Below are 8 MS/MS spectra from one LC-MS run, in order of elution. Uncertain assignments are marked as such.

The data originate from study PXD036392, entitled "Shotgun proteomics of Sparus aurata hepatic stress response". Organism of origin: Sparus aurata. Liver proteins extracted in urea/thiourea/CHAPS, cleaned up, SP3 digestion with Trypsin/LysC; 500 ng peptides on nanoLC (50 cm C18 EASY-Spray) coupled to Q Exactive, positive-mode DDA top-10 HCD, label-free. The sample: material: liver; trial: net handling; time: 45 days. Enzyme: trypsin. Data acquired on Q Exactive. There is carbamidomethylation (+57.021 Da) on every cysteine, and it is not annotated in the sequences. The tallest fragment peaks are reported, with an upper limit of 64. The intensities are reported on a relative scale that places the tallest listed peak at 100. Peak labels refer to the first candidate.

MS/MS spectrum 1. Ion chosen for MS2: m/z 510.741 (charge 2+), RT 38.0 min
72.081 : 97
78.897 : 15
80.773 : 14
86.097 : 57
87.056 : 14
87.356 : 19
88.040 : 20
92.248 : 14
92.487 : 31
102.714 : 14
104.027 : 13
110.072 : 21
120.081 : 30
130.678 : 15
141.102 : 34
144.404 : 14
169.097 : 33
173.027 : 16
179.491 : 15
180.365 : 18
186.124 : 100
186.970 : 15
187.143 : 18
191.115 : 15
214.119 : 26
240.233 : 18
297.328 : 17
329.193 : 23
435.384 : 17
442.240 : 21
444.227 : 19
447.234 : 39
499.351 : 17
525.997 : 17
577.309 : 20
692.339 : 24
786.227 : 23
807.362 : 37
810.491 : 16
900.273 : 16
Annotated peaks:
329.19,y3 +GPR
577.31,y5 +FT
692.34,y6 +D
807.36,y7 +D
214.12,b2 +NV
87.06,a1
186.12,a2
72.08,imm(V)
88.04,imm(D)
120.08,imm(F)
Top hit: NVDDFTGPR
Est. probability: 99%
Explained intensity: 39%
Observed mass: 1019.467 Da

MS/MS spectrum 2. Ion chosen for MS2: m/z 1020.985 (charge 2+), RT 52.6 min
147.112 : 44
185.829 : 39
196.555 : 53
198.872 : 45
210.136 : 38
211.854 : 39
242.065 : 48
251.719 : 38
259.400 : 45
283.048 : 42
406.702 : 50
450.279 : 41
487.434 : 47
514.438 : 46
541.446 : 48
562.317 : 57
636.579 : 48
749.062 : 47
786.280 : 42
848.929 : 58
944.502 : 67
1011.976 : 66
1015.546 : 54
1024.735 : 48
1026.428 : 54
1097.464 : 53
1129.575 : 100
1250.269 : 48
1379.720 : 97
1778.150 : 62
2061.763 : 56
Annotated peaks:
147.11,y1 +K
562.32,y6
944.50,y10
1015.55,y11 +A
1129.58,y12 +N
1379.72,y14 +HI
1026.43,b9
1097.46,b10 +A
1011.98,prec-H2O²⁺
Top hit: ETDCGVHINAGPEVGVASTK
Est. probability: 90%
Explained intensity: 37%
Observed mass: 2039.955 Da

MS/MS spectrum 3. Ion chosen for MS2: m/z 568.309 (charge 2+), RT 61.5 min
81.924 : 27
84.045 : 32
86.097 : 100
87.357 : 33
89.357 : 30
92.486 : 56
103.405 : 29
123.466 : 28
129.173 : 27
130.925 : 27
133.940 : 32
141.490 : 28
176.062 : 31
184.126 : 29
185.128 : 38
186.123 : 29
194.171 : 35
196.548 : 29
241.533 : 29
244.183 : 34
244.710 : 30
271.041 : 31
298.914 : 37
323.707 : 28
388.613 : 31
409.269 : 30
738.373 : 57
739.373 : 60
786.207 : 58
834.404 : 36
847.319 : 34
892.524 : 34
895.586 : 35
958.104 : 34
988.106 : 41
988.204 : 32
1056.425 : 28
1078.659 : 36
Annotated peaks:
738.37,y6
185.13,b2 +LA
86.10,imm(L/I)
Top hit: LANVTAIYDR
Est. probability: 60%
Runners-up: something unlisted, 40%
Observed mass: 1134.603 Da

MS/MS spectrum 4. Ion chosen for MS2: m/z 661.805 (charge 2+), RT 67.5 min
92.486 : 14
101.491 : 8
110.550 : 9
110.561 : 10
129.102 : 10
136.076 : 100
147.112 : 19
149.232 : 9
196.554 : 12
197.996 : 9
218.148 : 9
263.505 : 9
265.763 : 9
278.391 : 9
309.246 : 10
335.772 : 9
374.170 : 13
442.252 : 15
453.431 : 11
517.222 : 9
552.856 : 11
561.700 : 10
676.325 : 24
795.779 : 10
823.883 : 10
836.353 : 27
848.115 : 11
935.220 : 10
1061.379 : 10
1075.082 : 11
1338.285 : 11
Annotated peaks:
147.11,y1 +K
218.15,y2 +A
676.33,y7
836.35,y8 +C
374.17,b3 +[-17.0265]-QVY
129.10,y1-H2O
136.08,imm(Y)
Top hit: [-17.0265]-QVYLCGNSAEAK
Est. probability: 90%
Explained intensity: 45%
Observed mass: 1321.595 Da

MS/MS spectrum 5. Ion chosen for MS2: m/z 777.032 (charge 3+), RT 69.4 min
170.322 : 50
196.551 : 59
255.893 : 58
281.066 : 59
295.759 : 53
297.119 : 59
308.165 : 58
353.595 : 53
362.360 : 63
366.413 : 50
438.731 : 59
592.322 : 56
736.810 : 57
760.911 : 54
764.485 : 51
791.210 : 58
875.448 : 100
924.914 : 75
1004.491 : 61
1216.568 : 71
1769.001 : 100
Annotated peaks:
592.32,y5
875.45,y7 +PW
1004.49,y8 +E
1216.57,y10 +PD
Top hit: AAQGQPDTKDTPDEPWAFQAR
Est. probability: 60%
Runners-up: something unlisted, 40%
Observed mass: 2328.074 Da

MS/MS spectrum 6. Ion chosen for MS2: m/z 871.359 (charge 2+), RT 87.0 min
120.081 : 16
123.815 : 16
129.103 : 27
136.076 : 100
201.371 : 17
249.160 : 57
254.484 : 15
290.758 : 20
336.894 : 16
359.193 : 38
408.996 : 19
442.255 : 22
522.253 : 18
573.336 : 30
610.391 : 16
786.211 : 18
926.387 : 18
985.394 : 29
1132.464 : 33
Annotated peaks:
359.19,y3 +PDK
522.25,y4 +Y
985.39,y8
1132.46,y9 +F
129.10,y1-H2O
249.16,a2
120.08,imm(F)
136.08,imm(Y)
Top hit: IYSDMFDSCTYPDK
Est. probability: 90%
Explained intensity: 61%
Observed mass: 1740.703 Da

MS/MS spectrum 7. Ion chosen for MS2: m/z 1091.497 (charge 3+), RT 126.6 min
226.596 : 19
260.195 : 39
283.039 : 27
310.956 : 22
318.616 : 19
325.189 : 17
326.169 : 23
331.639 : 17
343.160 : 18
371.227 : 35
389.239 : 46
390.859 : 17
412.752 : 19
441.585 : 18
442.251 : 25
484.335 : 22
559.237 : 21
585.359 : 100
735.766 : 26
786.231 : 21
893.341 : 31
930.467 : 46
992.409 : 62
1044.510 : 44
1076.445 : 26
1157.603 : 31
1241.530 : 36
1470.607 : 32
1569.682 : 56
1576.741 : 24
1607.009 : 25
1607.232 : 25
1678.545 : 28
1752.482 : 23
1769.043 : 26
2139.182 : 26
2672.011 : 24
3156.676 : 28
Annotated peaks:
260.20,y2 +IK
389.24,y3 +E
585.36,y5 +PV
930.47,y8 +GCQ
1044.51,y9 +N
1157.60,y10 +L
893.34,b8
992.41,b9 +V
1470.61,b13
1569.68,b14 +V
371.23,y3-H2O
325.19,int. QPV
326.17,int. PVE
Top hit: HGFESGDYVTFTEVQGMTELNGCQPVEIK
Est. probability: 90%
Explained intensity: 49%
Observed mass: 3271.469 Da

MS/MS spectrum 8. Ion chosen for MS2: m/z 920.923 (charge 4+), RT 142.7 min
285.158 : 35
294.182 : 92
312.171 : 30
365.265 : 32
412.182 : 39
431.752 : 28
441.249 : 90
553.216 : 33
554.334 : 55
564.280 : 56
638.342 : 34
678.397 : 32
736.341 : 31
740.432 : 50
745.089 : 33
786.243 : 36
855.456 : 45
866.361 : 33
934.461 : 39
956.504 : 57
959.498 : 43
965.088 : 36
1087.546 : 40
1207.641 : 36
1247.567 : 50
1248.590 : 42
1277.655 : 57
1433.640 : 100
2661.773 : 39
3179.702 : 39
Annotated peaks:
294.18,y2 +FK
441.25,y3 +F
554.33,y4 +L
740.43,y6 +SV
855.46,y7 +D
956.50,y8 +T
1087.55,y9 +M
1247.57,y10 +C
1433.64,y12 +GE
412.18,int. PQGE
564.28,int. PTHLD
Top hit: GIQDDFPGVPTHLDAAVECPQGECMTDSVLFFK
Est. probability: 90%
Explained intensity: 50%
Observed mass: 3679.663 Da